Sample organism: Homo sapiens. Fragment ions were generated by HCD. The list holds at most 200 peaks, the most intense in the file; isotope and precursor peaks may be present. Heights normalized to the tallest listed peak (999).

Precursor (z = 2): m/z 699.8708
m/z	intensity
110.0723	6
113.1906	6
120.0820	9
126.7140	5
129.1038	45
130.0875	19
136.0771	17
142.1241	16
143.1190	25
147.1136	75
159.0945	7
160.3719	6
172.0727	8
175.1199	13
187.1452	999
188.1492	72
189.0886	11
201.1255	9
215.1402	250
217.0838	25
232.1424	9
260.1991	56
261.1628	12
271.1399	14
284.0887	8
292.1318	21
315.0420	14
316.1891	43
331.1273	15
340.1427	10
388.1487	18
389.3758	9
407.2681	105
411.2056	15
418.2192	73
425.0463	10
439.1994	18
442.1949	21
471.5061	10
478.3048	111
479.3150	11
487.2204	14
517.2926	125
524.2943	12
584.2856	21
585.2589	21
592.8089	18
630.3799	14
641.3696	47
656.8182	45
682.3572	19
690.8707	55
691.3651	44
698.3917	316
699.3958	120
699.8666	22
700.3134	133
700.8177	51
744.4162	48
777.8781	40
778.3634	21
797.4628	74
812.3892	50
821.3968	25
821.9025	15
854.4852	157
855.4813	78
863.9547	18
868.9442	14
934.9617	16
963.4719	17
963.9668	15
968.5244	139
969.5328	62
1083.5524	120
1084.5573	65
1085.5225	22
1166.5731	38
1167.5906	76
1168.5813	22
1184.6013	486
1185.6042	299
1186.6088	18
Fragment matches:
a_2	187.1452
y_11	1184.6013
y_11+i	1185.6042
b_2	215.1402
y_8	854.4852
y_9	968.5244
y_10	1083.5524
y_4	478.3048
y_3	407.2681
y_8+i	855.4813
y_1	147.1136
y_7	797.4628
a_2+i	188.1492
y_10+i	1084.5573
y_9+i	969.5328
y_2	260.1991
prec-18^2	690.8707
y_5	641.3696
y_1-18	129.1038
b_3	316.1891
TD internal	217.0838
prec^2	699.8666
y_11-17^2	584.2856
GYA internal	292.1318
b_6-17	585.2589
y_1-17	130.0875
y_11+2i	1186.6088
GYAF internal	439.1994
TDNG internal	388.1487
y_11^2	592.8089
immonium Y	136.0771
TDN internal	331.1273
NGV internal	271.1399
FI internal	261.1628
TD-28 internal	189.0886
immonium F	120.0820
NG internal	172.0727
Match: TITDNGVGYAFIK [almost certain, 99%]
Elemental formula: C64H99N15O20
Backbone bonds with an ion: 10 of 12
Taxon: Homo sapiens